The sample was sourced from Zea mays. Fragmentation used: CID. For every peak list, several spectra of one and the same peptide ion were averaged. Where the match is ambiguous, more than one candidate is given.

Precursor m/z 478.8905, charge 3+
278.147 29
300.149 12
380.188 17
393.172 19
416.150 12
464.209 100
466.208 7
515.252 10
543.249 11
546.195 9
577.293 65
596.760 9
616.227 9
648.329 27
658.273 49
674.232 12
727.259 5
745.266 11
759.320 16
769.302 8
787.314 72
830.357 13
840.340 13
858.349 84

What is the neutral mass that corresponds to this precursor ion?
That works out to 1433.650 Da: (m/z − 1.00728) × 3.

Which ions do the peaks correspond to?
{"y2 +MK": 278.15, "y3 +D": 393.17, "y4 +A": 464.21, "y5 +I": 577.29, "y6 +A": 648.33, "y10^2": 596.76, "b3 +LEH": 380.19, "b4 +Y": 543.25, "b5 +D": 658.27, "b6 +E": 787.31, "b7 +A": 858.35, "b6-18": 769.30, "b7-18": 840.34, "a4": 515.25, "a6": 759.32, "a7": 830.36, "int IAD": 300.15, "int HYD": 416.15}

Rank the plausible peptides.
LEHYDEAIADMK
Chance of being right: 99%

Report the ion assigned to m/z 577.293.
m/z 577.293: y5, the last 5 residues (IADMK), charge 1+.

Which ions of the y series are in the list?
y2, y3, y4, y5, y6 and y10.

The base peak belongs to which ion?
The ion y4 accounts for m/z 464.209: the last 4 residues (ADMK), charge 1+.